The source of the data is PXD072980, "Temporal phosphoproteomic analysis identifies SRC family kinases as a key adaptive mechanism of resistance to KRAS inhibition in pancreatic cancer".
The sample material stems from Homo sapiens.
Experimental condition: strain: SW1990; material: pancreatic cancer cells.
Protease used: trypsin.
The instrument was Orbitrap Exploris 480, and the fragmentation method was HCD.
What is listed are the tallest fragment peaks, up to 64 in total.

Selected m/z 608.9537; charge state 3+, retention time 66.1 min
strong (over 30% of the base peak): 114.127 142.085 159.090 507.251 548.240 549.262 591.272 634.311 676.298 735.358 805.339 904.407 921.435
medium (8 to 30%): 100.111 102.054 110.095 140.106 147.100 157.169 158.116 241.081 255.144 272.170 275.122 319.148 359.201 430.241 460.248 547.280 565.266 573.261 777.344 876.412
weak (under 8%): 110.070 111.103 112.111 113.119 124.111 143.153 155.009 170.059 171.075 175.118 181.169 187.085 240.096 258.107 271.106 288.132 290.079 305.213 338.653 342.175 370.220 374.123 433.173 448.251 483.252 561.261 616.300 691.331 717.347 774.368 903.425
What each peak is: imm. E at 102.05 | imm. W at 159.09 | y1 at 175.12 | QE-H2O internal at 240.10 | y2-NH3 at 255.14 | QE internal at 258.11 | y2 at 272.17 | WT internal at 288.13 | tag ion at 305.21 | y3-NH3 at 342.18 | y3 at 359.20 | y4 at 460.25 | y5 at 547.28 | b1 at 548.24 | y6-H2O at 616.30 | y6 at 634.31 | b2 at 676.30 | y7-H2O at 717.35 | y7 at 735.36 | a3 at 777.34 | b3 at 805.34 | a4 at 876.41 | y8-H2O at 903.43 | b4 at 904.41 | y8 at 921.44
Suggested sequence: (tmtpro)-Y(ph)QEVWTSSTSPR
Confidence in the match: very high
Mods: a TMTpro tag on the N-terminus and phosphorylation on Y1; Molecular formula: C71[13C]7H119N18[15N]2O28P; Monoisotopic mass: 1823.8416 Da; Error: -1.3 ppm; Cleavages seen: 11 of 11; Protein: Inactive tyrosine-protein kinase PEAK1 (PEAK1, Q9H792); Position in protein: 531-542; Neutral mass: 1823.839 Da; Order not shown by the fragments: none